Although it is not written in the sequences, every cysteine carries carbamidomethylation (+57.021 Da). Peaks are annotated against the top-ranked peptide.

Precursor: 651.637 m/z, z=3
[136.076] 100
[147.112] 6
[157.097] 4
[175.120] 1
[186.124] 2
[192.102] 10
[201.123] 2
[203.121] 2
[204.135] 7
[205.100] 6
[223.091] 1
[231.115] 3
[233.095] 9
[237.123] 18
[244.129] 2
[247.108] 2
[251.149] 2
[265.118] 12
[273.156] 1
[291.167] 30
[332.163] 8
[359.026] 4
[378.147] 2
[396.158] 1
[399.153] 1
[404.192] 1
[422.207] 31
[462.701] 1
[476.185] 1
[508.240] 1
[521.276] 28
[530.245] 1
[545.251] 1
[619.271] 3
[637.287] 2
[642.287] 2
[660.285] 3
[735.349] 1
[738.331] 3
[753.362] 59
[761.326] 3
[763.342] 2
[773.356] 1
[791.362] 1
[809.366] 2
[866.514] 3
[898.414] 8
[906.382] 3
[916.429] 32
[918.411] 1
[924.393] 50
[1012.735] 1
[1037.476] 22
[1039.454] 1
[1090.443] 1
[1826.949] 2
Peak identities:
147.11: y1
204.14: y2
291.17: y3
422.21: y4
521.28: y5
753.36: y7
916.43: y8
265.12: b2
508.24: b4
637.29: b5
738.33: b6
809.37: b7
924.39: b8
462.70: b8 2+
1037.48: b9
186.12: y2-H2O
273.16: y3-H2O
404.19: y4-H2O
735.35: y7-H2O
898.41: y8-H2O
247.11: b2-H2O
619.27: b5-H2O
791.36: b7-H2O
906.38: b8-H2O
642.29: b11-H2O 2+
237.12: a2
203.12: int. MV-CO
205.10: int. TM-CO
231.12: int. MV
233.10: int. TM
244.13: int. DK
332.16: int. TMV
378.15: int. YTM-H2O
396.16: int. YTM
136.08: imm. Y
Candidate: YTDKETADIYTMVMSGK
P(correct): 0.99
Lower-ranked matches: none in contention
PTMs: none | Elemental formula: C84H133N19O30S2 | Monoisotopic mass: 1951.8907 Da | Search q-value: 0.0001 | From protein: Putative [LysW]-aminoadipate/[LysW]-glutamate kinase (argB, A0A060HQX8) | Residues: 65-81 | Precursor neutral mass: 1951.889 Da | Order taken from the database: Y1-T2, D3-K4, T11-M12

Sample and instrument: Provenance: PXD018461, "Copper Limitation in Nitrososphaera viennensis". Origin (species): Nitrososphaera viennensis EN76. Sample conditions: strain: EN76; material: cells; treatment: copper limitation (TETA chelator); time: 13 days; extract: TRIzol protein extract. Digestion of the proteins employed trypsin. Data acquired on Q Exactive Plus. Peaks come from MaxQuant's processed lists, in which most multiply charged fragments are given as 1+.